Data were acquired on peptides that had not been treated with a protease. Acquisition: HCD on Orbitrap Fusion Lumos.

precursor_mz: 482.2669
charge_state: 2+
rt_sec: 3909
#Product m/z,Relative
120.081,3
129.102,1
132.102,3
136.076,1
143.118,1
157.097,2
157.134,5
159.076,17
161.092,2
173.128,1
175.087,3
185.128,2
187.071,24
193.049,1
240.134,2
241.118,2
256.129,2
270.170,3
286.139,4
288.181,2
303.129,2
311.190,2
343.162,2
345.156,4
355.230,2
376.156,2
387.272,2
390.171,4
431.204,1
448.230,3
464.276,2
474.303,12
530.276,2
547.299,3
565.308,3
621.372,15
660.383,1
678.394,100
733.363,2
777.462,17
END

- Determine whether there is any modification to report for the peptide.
  Nope.

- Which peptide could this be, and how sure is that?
  * DAVGFSRVI 0.99

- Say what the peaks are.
  Imm-F = 120.08 | int VG-CO = 129.10 | y1 = 132.10 | int VG = 157.10 | a2 = 159.08 | b2 = 187.07 | b3 = 286.14 | y5++ = 311.19 | b4 = 343.16 | y3 = 387.27 | int GFSR = 448.23 | y4 = 474.30 | y5 = 621.37 | y6-H2O = 660.38 | y6 = 678.39 | b7 = 733.36 | y7 = 777.46